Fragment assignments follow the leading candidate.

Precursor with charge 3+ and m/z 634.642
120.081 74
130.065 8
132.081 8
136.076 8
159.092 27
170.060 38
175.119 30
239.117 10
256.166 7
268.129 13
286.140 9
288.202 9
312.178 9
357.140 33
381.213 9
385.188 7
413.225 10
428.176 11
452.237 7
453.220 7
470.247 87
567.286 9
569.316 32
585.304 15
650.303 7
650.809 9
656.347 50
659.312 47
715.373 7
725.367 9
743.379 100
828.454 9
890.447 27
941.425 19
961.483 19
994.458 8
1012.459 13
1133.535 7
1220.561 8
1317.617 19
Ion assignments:
  175.12 y1 +R
  312.18 y2 +H
  413.23 y3 +T
  470.25 y4 +G
  569.32 y5 +V
  656.35 y6 +S
  743.38 y7 +S
  890.45 y8 +F
  961.48 y9 +A
  1133.54 y11 +GD
  1220.56 y12 +S
  1317.62 y13 +P
  659.31 y13++
  385.19 b3 +WPT
  585.30 b5 +SL
  452.24 y4-H2O
  453.22 y4-NH3
  725.37 y7-H2O
  650.30 y13-H2O++
  994.46 b10-H2O
  268.13 int PTS-H2O
  286.14 int PTS
  357.14 int PSGD
  428.18 int PSGDA
  120.08 imm. F
  159.09 imm. W
  650.81 y13-H2O++ isotope
Interpretation: WPTSLPSGDAFSSVGTHR
Chance of being right: 0.99
Theoretical neutral mass: 1900.9068 Da | Explained intensity: 82% | Bond coverage: 13 of 17 | Neutral mass: 1900.904 Da

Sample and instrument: Sample: Homo sapiens. These are HCD spectra.